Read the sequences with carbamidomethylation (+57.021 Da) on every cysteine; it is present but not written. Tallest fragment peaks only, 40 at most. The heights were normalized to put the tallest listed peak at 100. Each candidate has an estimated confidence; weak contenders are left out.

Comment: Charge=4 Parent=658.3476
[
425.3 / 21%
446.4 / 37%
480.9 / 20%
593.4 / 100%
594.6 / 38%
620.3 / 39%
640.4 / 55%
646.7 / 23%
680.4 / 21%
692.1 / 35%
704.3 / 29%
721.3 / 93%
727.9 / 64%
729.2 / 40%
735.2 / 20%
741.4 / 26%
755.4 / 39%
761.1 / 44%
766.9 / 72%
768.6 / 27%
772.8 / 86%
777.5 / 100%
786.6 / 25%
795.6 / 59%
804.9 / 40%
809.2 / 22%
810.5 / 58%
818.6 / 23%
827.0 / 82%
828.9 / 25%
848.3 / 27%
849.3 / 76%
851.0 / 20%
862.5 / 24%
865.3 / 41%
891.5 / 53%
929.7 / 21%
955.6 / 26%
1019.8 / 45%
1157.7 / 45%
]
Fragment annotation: [(446.4, "y4+"), (593.4, "y5+ +F"), (721.3, "y6+ +Q"), (849.3, "y7+ +Q"), (425.3, "y7++"), (646.7, "y11++"), (766.9, "y13++ +IK"), (795.6, "y14++ +G"), (692.1, "y18+++"), (735.2, "y19+++ +E"), (772.8, "y20+++ +L"), (810.5, "y21+++ +I"), (727.9, "b13++"), (777.5, "b14++ +V"), (827.0, "b15++ +V"), (891.5, "b16++ +E"), (955.6, "b17++ +Q"), (1019.8, "b18++ +Q"), (1157.7, "b20++ +FE"), (704.3, "y6-NH3+"), (786.6, "y14-H2O++"), (768.6, "b14-H2O++")]
Best hit: SNILELNEQGIKDVVEQQFEVAK, very high
Chemical formula: C115H188N30O40
Precursor mass error: +0.5 ppm
Backbone bonds with an ion: 15 of 22
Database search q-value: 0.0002
Organism: Staphylococcus aureus

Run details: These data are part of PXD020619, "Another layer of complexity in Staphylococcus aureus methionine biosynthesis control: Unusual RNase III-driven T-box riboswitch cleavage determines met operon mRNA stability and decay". Source species: Staphylococcus aureus subsp. aureus str. Newman. Protease for the digest: trypsin. The fragments were produced by CID. Expect fragment mass errors of up to 0.5 m/z.